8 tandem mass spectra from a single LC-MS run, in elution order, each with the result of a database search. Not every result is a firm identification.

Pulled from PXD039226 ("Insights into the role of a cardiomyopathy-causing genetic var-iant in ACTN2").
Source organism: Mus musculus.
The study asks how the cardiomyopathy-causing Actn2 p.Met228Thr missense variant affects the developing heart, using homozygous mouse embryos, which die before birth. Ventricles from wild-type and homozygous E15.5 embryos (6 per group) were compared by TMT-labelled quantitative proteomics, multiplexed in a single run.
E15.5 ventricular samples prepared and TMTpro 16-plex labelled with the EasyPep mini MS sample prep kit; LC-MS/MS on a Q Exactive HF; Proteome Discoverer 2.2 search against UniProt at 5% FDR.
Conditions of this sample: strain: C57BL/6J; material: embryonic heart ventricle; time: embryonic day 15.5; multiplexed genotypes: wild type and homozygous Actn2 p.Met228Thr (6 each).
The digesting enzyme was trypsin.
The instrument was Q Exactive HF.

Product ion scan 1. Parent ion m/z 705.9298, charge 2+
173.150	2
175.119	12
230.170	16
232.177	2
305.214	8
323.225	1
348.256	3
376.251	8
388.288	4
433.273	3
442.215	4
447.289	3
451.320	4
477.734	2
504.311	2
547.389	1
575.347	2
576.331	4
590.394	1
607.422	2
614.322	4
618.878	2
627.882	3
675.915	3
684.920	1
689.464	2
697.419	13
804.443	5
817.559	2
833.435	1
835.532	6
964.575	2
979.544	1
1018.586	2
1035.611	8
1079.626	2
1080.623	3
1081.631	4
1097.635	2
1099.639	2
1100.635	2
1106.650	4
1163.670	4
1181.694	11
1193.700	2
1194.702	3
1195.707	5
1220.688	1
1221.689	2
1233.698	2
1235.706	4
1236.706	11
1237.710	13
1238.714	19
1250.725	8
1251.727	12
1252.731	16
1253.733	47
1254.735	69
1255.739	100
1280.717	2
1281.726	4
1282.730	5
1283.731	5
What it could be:
1. (tmtpro)-AAEEVK(tmtpro)R 90%
Precursor neutral mass: 1409.845 Da
Labelled peaks:
175.119,y1
607.422,y2
835.532,y4
964.575,y5
1035.611,y6
376.251,b1
447.289,b2
576.331,b3
804.443,b5
618.878,b6++
590.394,y2-NH3
689.464,y3-NH3
1018.586,y6-NH3
348.256,a1
697.419,prec-NH3++
305.214,tag ion

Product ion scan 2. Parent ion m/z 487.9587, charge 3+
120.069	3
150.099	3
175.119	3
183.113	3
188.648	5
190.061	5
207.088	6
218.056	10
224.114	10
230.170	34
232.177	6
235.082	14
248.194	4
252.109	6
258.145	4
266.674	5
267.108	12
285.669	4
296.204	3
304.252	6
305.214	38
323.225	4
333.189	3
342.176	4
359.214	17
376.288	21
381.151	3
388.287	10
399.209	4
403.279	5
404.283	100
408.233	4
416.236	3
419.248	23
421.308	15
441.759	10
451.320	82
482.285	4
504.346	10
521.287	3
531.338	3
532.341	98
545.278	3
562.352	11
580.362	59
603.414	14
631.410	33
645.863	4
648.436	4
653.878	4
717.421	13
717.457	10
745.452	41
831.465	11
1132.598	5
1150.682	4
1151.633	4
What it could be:
1. (tmtpro)-VQVNHEK(tmtpro) 99%
Precursor neutral mass: 1460.854 Da
Labelled peaks:
451.320,y1
580.362,y2
717.421,y3
359.214,y3++
831.465,y4
416.236,y4++
404.283,b1
532.341,b2
631.410,b3
745.452,b4
441.759,b5++
562.352,y2-H2O
521.287,y6-NH3++
376.288,a1
504.346,a2
603.414,a3
717.457,a4
482.285,prec-NH3+++
224.114,internal NH-CO
252.109,internal NH
267.108,internal HE
342.176,internal QVN
381.151,internal NHE
305.214,tag ion

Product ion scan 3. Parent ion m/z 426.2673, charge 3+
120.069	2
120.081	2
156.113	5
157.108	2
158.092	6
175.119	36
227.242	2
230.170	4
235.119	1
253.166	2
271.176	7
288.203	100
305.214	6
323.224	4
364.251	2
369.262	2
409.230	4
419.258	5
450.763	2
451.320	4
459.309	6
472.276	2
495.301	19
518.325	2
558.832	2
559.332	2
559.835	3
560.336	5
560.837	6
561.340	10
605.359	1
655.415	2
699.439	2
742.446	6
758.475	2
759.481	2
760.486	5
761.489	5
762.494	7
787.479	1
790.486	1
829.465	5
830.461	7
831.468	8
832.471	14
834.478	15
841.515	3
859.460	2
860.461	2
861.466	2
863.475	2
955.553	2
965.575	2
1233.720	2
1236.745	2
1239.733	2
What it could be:
1. (tmtpro)-AAAIASSLIR 45%
2. something unlisted 55%
Precursor neutral mass: 1275.780 Da
Labelled peaks:
175.119,y1
288.203,y2
759.481,y7
518.325,b3
157.108,y1-H2O
158.092,y1-NH3
271.176,y2-NH3
742.446,y7-NH3
305.214,tag ion

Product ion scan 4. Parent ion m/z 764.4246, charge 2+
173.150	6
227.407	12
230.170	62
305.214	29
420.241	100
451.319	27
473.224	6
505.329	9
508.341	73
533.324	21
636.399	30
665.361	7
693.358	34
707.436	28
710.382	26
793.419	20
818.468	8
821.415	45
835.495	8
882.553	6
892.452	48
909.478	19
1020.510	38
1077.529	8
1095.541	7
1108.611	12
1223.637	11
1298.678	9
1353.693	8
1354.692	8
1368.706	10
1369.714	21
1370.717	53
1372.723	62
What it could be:
1. (tmtpro)-DLC(cam)QAQGK(tmtpro) 99%
Precursor neutral mass: 1526.835 Da
Labelled peaks:
451.319,y1
508.341,y2
636.399,y3
707.436,y4
835.495,y5
1108.611,y7
420.241,b1
533.324,b2
693.358,b3
821.415,b4
892.452,b5
1020.510,b6
1077.529,b7
818.468,y5-NH3
505.329,a2
665.361,a3
793.419,a4
305.214,tag ion

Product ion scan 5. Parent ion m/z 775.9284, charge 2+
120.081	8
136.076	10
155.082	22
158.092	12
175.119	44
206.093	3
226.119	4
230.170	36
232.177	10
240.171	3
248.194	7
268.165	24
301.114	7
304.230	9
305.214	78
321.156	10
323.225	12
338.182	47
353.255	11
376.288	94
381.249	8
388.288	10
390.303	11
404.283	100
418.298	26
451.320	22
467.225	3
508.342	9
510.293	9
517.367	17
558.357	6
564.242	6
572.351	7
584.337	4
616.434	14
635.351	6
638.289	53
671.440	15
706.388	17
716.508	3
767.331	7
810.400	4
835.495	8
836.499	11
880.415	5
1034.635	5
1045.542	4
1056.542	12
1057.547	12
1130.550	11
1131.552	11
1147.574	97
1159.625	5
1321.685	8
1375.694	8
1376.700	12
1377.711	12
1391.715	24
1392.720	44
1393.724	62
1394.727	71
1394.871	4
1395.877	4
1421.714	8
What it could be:
1. (tmtpro)-VPGLIEGNEYR 99%
Precursor neutral mass: 1549.842 Da
Labelled peaks:
175.119,y1
338.182,y2
467.225,y3
638.289,y5
767.331,y6
880.415,y7
1147.574,y10
404.283,b1
558.357,b3
671.440,b4
158.092,y1-NH3
321.156,y2-NH3
564.242,y4-NH3
1130.550,y10-NH3
376.288,a1
155.082,internal PG
268.165,internal PGL
301.114,internal EGN
381.249,internal PGLI
510.293,internal PGLIE
136.076,imm Y
305.214,tag ion
1131.552,y10-NH3 isotope

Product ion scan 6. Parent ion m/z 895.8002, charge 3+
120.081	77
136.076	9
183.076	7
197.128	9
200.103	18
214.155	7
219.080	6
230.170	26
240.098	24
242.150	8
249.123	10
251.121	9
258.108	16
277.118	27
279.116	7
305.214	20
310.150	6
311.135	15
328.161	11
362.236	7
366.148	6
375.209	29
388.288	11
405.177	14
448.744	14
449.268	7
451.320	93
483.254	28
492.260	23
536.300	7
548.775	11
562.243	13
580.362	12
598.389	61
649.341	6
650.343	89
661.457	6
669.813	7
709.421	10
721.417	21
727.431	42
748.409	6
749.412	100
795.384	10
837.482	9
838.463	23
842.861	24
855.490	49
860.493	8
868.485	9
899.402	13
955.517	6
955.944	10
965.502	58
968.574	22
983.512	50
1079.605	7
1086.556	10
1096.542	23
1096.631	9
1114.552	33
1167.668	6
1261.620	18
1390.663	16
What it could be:
1. (tmtpro)-GSSNVFSMFEQAQIQEFK(tmtpro) 99%
Precursor neutral mass: 2684.379 Da
Labelled peaks:
451.320,y1
598.389,y2
727.431,y3
855.490,y4
968.574,y5
1096.631,y6
1167.668,y7
362.236,b1
449.268,b2
536.300,b3
650.343,b4
749.412,b5
983.512,b7
1114.552,b8
1261.620,b9
1390.663,b10
709.421,y3-H2O
837.482,y4-H2O
838.463,y4-NH3
1079.605,y6-NH3
965.502,b7-H2O
1096.542,b8-H2O
721.417,a5
955.517,a7
1086.556,a8
200.103,internal QA
214.155,internal QI-CO
219.080,internal SM
240.098,internal EQ-H2O
242.150,internal QI
249.123,internal FE-CO
251.121,internal MF-CO
258.108,internal EQ
277.118,internal FE
279.116,internal MF
328.161,internal QAQ
366.148,internal FSM
405.177,internal FEQ
120.081,imm F
305.214,tag ion

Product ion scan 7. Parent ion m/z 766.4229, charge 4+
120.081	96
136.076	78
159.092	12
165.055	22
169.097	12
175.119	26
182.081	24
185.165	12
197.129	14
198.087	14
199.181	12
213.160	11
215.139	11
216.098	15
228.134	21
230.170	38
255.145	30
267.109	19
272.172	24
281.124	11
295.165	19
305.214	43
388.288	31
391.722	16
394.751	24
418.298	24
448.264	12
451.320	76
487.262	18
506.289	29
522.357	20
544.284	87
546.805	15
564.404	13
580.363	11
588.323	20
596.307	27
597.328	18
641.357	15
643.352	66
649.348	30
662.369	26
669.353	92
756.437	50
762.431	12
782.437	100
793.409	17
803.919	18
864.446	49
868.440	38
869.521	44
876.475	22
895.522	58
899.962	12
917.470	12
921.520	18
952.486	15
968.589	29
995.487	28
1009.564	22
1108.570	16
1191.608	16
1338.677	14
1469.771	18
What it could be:
1. (tmtpro)-SNYLLNTTIAGVEEADVVLLVGTNPR 99%
Precursor neutral mass: 3061.662 Da
Labelled peaks:
175.119,y1
272.172,y2
487.262,y4
544.284,y5
643.352,y6
756.437,y7
869.521,y8
968.589,y9
506.289,b2
669.353,b3
782.437,b4
895.522,b5
1009.564,b6
255.145,y2-NH3
641.357,a3
185.165,internal VL-CO
197.129,internal TI-H2O
198.087,internal NT-H2O
213.160,internal VL
215.139,internal TI
216.098,internal NT
228.134,internal LN
136.076,imm Y
305.214,tag ion

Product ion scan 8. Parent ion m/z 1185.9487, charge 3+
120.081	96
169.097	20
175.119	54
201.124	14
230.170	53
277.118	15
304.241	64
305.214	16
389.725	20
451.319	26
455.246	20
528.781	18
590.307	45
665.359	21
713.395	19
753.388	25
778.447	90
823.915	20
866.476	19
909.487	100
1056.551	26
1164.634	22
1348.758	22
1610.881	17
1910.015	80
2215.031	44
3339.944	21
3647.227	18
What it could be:
1. (tmtpro)-MTQIMFETFNVPAMYVAIQAVLSLYASGR 90%
Precursor neutral mass: 3554.824 Da
Labelled peaks:
175.119,y1
753.388,y7
866.476,y8
1164.634,y11
1348.758,y13
1610.881,y15
1910.015,y18
665.359,b3
778.447,b4
909.487,b5
1056.551,b6
169.097,internal PA
201.124,internal LS
277.118,internal FE
120.081,imm F
305.214,tag ion